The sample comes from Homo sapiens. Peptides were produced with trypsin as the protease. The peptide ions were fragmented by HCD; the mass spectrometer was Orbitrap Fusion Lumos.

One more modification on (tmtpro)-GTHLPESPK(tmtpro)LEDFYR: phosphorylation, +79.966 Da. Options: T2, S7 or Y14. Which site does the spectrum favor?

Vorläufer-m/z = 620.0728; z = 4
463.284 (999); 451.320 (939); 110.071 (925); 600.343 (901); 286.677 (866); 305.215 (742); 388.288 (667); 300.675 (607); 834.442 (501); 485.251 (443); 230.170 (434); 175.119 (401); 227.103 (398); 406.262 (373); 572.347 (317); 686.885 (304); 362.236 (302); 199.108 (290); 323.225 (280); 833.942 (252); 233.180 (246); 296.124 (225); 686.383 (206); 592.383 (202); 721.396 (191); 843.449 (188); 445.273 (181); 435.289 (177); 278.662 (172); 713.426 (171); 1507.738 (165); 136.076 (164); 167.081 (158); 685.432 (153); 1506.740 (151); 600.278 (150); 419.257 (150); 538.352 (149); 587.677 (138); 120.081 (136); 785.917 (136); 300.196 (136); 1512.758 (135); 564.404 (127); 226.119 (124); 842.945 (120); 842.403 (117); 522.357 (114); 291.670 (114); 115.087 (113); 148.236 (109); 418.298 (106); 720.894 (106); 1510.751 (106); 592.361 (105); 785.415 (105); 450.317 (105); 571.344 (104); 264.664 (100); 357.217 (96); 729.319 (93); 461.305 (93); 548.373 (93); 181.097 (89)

b3^2 at 300.675, b2 at 463.284 and b3 at 600.343 can be matched with the modification on S7, but not with it on T2. A fit to y3 at 485.251, y4 at 600.278 and y8^2 at 686.383 is obtained with S7 and not with Y14. With the modification at S7, the peptide reads (tmtpro)-GTHLPES(ph)PK(tmtpro)LEDFYR.

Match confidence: high, 99%
Ion assignments:
175.119	y1 +R
485.251	y3 +FY
600.278	y4 +D
729.319	y5 +E
842.403	y6 +L
686.383	y8^2 +PK(tmtpro)
362.236	b1 +(tmtpro)-G
463.284	b2 +T
600.343	b3 +H
300.675	b3^2
713.426	b4 +L
357.217	b4^2
720.894	y9-H3PO4^2
785.415	y10-H3PO4^2
833.942	y11-H3PO4^2
445.273	b2-H2O
291.670	b3-H2O^2
435.289	a2
572.347	a3
685.432	a4
199.108	int. PE-CO
227.103	int. PE
110.071	imm H
120.081	imm F
136.076	imm Y
305.215	tag ion
686.885	y8^2 13C
785.917	y10-H3PO4^2 13C
834.442	y11-H3PO4^2 13C